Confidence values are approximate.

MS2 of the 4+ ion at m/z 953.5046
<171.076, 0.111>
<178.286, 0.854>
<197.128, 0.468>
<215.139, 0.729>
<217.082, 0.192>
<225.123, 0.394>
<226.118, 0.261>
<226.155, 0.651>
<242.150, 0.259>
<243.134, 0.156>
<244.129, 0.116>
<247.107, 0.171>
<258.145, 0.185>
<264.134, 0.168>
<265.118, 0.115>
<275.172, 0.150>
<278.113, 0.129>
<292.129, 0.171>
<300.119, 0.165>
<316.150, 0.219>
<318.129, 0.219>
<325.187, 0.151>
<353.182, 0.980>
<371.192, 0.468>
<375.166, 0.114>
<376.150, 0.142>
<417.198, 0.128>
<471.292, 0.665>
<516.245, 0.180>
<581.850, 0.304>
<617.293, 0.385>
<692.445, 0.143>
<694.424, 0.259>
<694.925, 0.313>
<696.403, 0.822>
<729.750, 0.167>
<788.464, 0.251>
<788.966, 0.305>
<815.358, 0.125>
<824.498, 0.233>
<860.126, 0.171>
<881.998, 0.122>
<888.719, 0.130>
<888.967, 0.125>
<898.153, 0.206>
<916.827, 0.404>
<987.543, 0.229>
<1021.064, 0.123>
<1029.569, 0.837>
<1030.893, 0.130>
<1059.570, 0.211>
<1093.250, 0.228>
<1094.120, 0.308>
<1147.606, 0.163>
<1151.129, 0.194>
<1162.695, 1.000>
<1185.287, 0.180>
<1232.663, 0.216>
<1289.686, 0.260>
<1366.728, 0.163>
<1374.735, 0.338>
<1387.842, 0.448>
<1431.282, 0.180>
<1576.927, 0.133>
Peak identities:
m/z 197.128: PV internal
m/z 215.139: a2
m/z 217.082: SE internal
m/z 225.123: b2-H2O
m/z 226.118: PQ internal
m/z 226.155: KP internal
m/z 242.150: LQ internal
m/z 243.134: b2
m/z 244.129: DK internal
m/z 247.107: YT-H2O internal
m/z 258.145: y2-NH3
m/z 264.134: QY-CO internal
m/z 265.118: YT internal
m/z 275.172: y2
m/z 278.113: NY internal
m/z 292.129: QY internal
m/z 300.119: TSE-H2O internal
m/z 316.150: SEV internal
m/z 318.129: TSE internal
m/z 325.187: QPV internal
m/z 353.182: b3-H2O
m/z 371.192: b3
m/z 417.198: TSEV internal
m/z 471.292: y4
m/z 516.245: b4-H2O
m/z 581.850: y10^2
m/z 617.293: b5-H2O
m/z 692.445: PKPQLK internal
m/z 694.424: y12^2
m/z 694.925: y12^2+i
m/z 696.403: y6
m/z 788.464: y14^2
m/z 788.966: y14^2+i
m/z 824.498: y7
m/z 860.126: y23^3
m/z 916.827: y25^3
m/z 987.543: y27^3
m/z 1021.064: y19-NH3^2
m/z 1029.569: y19^2
m/z 1059.570: y29^3
m/z 1093.250: y30^3
m/z 1147.606: y31^3
m/z 1151.129: y21^2
m/z 1162.695: y10
m/z 1232.663: y22^2
m/z 1289.686: y23^2
m/z 1374.735: y25^2
m/z 1387.842: y12
m/z 1431.282: y26^2
Best match: ELQYTSEVLGLNYDKPQAADSTPKPQLKPQPVQK (prob. 99%)
Mods: none; Chemical formula: C170H272N44O55; Error: +1.4 ppm; Explained intensity: 84%; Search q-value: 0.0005; Source protein: Malate:quinone oxidoreductase (mqo, P33940); Organism: Escherichia coli; Order not shown by the fragments: E1-L2, S6-E7, G10-L11, D14-K15, P16-D20, S21-T22, P23-K24, P25-L27, P29-Q30, P31-V32, Q33-K34

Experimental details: Organism of origin: Escherichia coli. Sample conditions: run type: fraction series; strain: K12; material: affinity pull-down eluate from cell lysate; genotype: SPA-tagged yacL; treatment: anti-FLAG pull-down, bait YacL; extract: sulfo-SDA crosslinked tryptic peptides, peptide size exclusion fraction; fraction: SEC fraction 06. Proteolytic enzyme: trypsin. Source instrument: Orbitrap Fusion Lumos.